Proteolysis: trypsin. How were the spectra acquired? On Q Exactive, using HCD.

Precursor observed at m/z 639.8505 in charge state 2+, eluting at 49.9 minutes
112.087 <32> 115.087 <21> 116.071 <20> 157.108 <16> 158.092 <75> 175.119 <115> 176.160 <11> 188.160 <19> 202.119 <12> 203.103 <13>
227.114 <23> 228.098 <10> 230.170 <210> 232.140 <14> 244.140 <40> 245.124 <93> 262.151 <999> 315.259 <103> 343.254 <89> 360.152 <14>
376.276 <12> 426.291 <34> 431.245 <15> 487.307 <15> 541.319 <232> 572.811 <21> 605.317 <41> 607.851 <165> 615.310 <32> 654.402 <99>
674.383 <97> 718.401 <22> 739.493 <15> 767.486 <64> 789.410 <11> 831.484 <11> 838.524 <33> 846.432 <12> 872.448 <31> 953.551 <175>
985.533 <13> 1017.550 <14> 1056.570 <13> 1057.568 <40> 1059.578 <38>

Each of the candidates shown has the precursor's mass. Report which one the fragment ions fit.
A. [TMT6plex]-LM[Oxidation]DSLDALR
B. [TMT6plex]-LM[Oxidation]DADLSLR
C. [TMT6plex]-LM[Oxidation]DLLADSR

Answer: C

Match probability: 0.99
Annotation: 175.12 -> y1, 262.15 -> y2, 674.38 -> y6, 789.41 -> y7, 343.25 -> b1, 605.32 -> b3, 718.40 -> b4, 831.48 -> b5, 1017.55 -> b7, 157.11 -> y1-H2O, 158.09 -> y1-NH3, 244.14 -> y2-H2O, 245.12 -> y2-NH3, 360.15 -> y3-NH3, 872.45 -> y8-CH4SO, 426.29 -> b2-CH4SO, 541.32 -> b3-CH4SO, 654.40 -> b4-CH4SO, 767.49 -> b5-CH4SO, 838.52 -> b6-CH4SO, 953.55 -> b7-CH4SO, 315.26 -> a1, 607.85 -> p-CH4SO++, 112.09 -> Imm-R-NH3, 230.17 -> cleaved tag